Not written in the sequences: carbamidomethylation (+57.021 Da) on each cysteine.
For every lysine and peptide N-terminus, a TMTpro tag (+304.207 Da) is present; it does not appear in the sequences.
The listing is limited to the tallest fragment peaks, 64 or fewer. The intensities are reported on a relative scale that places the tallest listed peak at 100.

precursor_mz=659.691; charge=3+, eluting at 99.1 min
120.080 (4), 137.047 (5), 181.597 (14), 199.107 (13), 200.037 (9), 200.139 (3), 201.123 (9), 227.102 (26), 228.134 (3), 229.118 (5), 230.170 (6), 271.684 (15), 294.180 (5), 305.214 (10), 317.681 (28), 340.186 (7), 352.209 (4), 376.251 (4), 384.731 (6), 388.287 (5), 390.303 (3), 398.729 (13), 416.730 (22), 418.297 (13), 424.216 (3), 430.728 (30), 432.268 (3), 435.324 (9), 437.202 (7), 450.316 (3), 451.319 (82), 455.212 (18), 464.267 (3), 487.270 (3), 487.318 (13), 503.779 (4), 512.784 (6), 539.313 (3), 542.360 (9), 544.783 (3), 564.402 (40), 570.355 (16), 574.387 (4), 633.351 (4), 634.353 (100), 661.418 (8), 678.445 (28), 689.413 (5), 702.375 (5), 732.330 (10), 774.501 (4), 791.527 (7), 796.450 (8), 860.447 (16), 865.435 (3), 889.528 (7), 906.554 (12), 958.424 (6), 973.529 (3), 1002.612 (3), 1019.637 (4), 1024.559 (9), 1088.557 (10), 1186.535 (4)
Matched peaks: {"451.319": "y1+", "564.402": "y2+", "678.445": "y3+", "791.527": "y4+", "906.554": "y5+", "1019.637": "y6+", "418.297": "b1+", "732.330": "b3+", "958.424": "b5+", "1186.535": "b7+", "661.418": "y3-NH3+", "774.501": "y4-NH3+", "889.528": "y5-NH3+", "1002.612": "y6-NH3+", "487.318": "b2-H3PO4+", "634.353": "b3-H3PO4+", "860.447": "b5-H3PO4+", "973.529": "b6-H3PO4+", "1088.557": "b7-H3PO4+", "390.303": "a1+", "199.107": "PE-CO internal", "200.139": "LN-CO internal", "201.123": "ID-CO internal", "227.102": "PE internal", "228.134": "LN internal", "229.118": "ID internal", "340.186": "PEI internal", "455.212": "PEID internal", "305.214": "cleaved tag"}
First choice: IS(+79.97)M(+15.99)PEIDLNLK
P(correct): 99%
Lower-ranked matches: none close
Chemical formula: C72[13C]14H148N15[15N]4O28PS
Explained intensity: 63%
Cleavages seen: 8 of 10
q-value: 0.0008
Protein match: AHNAK nucleoprotein (Ahnak, E9Q616)
Protein's organism: Mus musculus
Neutral mass: 1976.051 Da
Order taken from the database: S2-M3, P4-E5

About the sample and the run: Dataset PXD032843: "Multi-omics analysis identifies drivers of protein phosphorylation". The sample originates from Mus musculus. Protease: trypsin. Spectra were acquired by HCD fragmentation.